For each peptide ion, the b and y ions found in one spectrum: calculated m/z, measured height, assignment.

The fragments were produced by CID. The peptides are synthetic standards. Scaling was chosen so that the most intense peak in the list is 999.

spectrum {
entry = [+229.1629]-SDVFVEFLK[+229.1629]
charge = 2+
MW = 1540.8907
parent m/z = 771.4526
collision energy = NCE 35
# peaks
317.202 80 <b1>
376.276 390 <y1>
432.229 999 <b2>
489.360 260 <y2>
531.298 370 <b3>
636.428 599 <y3>
678.366 589 <b4>
765.471 190 <y4>
777.434 180 <b5>
864.539 350 <y5>
906.477 480 <b6>
1011.608 500 <y6>
1053.545 290 <b7>
1110.676 559 <y7>
1166.630 240 <b8>
1225.703 100 <y8>
}

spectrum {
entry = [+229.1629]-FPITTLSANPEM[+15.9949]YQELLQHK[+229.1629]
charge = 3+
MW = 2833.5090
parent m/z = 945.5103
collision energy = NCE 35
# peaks
376.276 579 <y1>
377.239 368 <b1>
377.742 105 <y4(2+)>
434.284 53 <y5(2+)>
474.291 105 <b2>
513.335 526 <y2>
562.835 158 <y7(2+)>
587.375 158 <b3>
641.393 263 <y3>
644.367 105 <y8(2+)>
688.423 105 <b4>
717.884 158 <y9(2+)>
754.477 421 <y4>
789.471 210 <b5>
830.932 263 <y11(2+)>
867.561 263 <y5>
887.953 158 <y12(2+)>
902.555 421 <b6>
923.472 105 <y13(2+)>
966.988 105 <y14(2+)>
989.587 210 <b7>
996.604 210 <y6>
1023.530 105 <y15(2+)>
1060.624 263 <b8>
1124.662 210 <y7>
1174.667 999 <b9>
1181.120 53 <y18(2+)>
1230.128 579 <b19(2+)>
1271.720 105 <b10>
1287.726 158 <y8>
1400.762 158 <b11>
1434.761 53 <y9>
1547.798 53 <b12>
1660.857 105 <y11>
}

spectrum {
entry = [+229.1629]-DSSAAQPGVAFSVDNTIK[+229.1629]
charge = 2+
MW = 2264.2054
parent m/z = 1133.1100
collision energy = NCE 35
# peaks
345.197 80 <b1>
376.276 100 <y1>
432.229 50 <b2>
489.360 80 <y2>
519.261 120 <b3>
590.298 280 <b4>
661.335 360 <b5>
704.450 460 <y4>
738.917 20 <y12(2+)>
789.394 939 <b6>
802.946 10 <y13(2+)>
819.477 130 <y5>
886.447 20 <b7>
918.546 50 <y6>
943.468 60 <b8>
1005.578 230 <y7>
1042.537 230 <b9>
1113.574 120 <b10>
1152.646 150 <y8>
1223.683 260 <y9>
1260.642 70 <b11>
1322.752 30 <y10>
1347.674 20 <b12>
1379.773 60 <y11>
1446.743 20 <b13>
1476.826 999 <y12>
1561.770 230 <b14>
1604.885 50 <y13>
1675.812 80 <b15>
1746.959 30 <y15>
1776.860 40 <b16>
1833.991 10 <y16>
1889.944 40 <b17>
1921.023 40 <y17>
}

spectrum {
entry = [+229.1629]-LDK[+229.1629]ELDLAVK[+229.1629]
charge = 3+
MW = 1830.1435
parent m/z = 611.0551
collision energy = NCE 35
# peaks
343.254 20 <b1>
376.276 90 <y1>
408.273 20 <b3(2+)>
458.281 170 <b2>
472.794 140 <b4(2+)>
475.344 100 <y2>
529.337 100 <b5(2+)>
546.381 90 <y3>
586.850 999 <b6(2+)>
643.392 140 <b7(2+)>
659.465 350 <y4>
678.911 140 <b8(2+)>
687.442 170 <y8(2+)>
728.445 60 <b9(2+)>
744.956 60 <y9(2+)>
774.492 60 <y5>
887.576 40 <y6>
1016.619 20 <y7>
1172.693 10 <b6>
}

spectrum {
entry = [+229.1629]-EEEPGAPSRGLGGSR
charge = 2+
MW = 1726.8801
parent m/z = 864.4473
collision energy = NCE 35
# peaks
359.213 150 <b1>
376.194 30 <y4>
488.255 370 <b2>
489.278 60 <y5>
546.299 180 <y6>
556.302 589 <y12(2+)>
591.801 30 <b9(2+)>
617.298 999 <b3>
620.823 230 <y13(2+)>
676.854 140 <b11(2+)>
685.345 539 <y14(2+)>
702.401 10 <y7>
705.365 20 <b12(2+)>
714.351 30 <b4>
733.875 20 <b13(2+)>
771.372 110 <b5>
777.391 260 <b14(2+)>
789.433 20 <y8>
842.409 260 <b6>
886.485 60 <y9>
939.462 20 <b7>
957.522 50 <y10>
1014.544 10 <y11>
1026.494 20 <b8>
1111.597 739 <y12>
1182.595 100 <b9>
1239.617 20 <b10>
1240.639 150 <y13>
1352.701 40 <b11>
1369.682 40 <y14>
1409.722 20 <b12>
1466.744 20 <b13>
1553.776 80 <b14>
}

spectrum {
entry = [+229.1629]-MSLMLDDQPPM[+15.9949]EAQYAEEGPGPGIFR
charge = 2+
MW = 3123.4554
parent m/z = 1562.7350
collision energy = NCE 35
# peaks
448.243 25 <b2>
561.327 123 <b3>
589.346 25 <y5>
692.367 210 <b4>
743.420 74 <y7>
800.441 308 <y8>
805.451 136 <b5>
920.478 469 <b6>
929.484 123 <y9>
1035.505 999 <b7>
1058.526 86 <y10>
1103.000 25 <y20(2+)>
1129.564 123 <y11>
1163.564 679 <b8>
1260.617 86 <b9>
1282.575 12 <y23(2+)>
1292.627 123 <y12>
1357.669 12 <b10>
1382.633 25 <y25(2+)>
1420.686 49 <y13>
1491.723 160 <y14>
1504.705 25 <b11>
1620.765 74 <y15>
1633.747 49 <b12>
1704.784 62 <b13>
1767.801 25 <y16>
1832.843 25 <b14>
1864.853 37 <y17>
1961.906 247 <y18>
1995.906 49 <b15>
}

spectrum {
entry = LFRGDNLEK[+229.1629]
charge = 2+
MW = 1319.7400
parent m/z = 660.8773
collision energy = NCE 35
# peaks
261.160 30 <b2>
366.726 10 <y4(2+)>
376.276 490 <y1>
417.261 170 <b3>
452.750 40 <y6(2+)>
473.243 20 <b8(2+)>
474.282 20 <b4>
505.318 270 <y2>
530.801 130 <y7(2+)>
589.309 999 <b5>
604.335 80 <y8(2+)>
618.402 250 <y3>
703.352 80 <b6>
732.445 899 <y4>
816.436 50 <b7>
847.472 60 <y5>
904.494 470 <y6>
945.479 300 <b8>
}

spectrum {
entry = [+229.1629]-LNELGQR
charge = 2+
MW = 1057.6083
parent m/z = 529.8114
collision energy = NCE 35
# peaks
175.119 140 <y1>
303.178 10 <y2>
343.254 220 <b1>
360.199 80 <y3>
457.297 170 <b2>
473.283 839 <y4>
586.340 999 <b3>
602.326 100 <y5>
699.424 569 <b4>
716.369 330 <y6>
756.445 260 <b5>
884.504 390 <b6>
}

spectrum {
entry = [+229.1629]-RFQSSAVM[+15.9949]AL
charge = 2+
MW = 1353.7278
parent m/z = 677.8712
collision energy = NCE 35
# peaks
203.139 10 <y2>
350.174 71 <y3>
386.271 61 <b1>
418.235 61 <b5(2+)>
449.243 20 <y4>
453.753 121 <b6(2+)>
503.288 827 <b7(2+)>
533.340 30 <b2>
576.805 999 <b8(2+)>
607.312 10 <y6>
612.324 565 <b9(2+)>
661.398 81 <b3>
694.344 10 <y7>
748.430 40 <b4>
835.462 40 <b5>
906.500 212 <b6>
969.471 20 <y9>
1005.568 484 <b7>
1152.603 50 <b8>
}

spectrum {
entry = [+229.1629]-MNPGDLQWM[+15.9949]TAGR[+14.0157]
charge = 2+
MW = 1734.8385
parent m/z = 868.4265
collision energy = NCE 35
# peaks
317.193 10 <y3>
361.211 130 <b1>
376.181 10 <y6(2+)>
418.241 30 <y4>
475.254 320 <b2>
496.753 10 <y8(2+)>
554.266 40 <y9(2+)>
565.276 20 <y5>
572.306 20 <b3>
582.777 80 <y10(2+)>
629.328 70 <b4>
631.303 20 <y11(2+)>
688.325 40 <y12(2+)>
744.355 999 <b5>
751.356 40 <y6>
857.439 50 <b6>
879.414 10 <y7>
985.497 190 <b7>
992.498 549 <y8>
1107.525 20 <y9>
1164.547 20 <y10>
1171.577 90 <b8>
1261.599 240 <y11>
1318.612 30 <b9>
1375.642 110 <y12>
1419.660 10 <b10>
1490.697 10 <b11>
1547.718 50 <b12>
}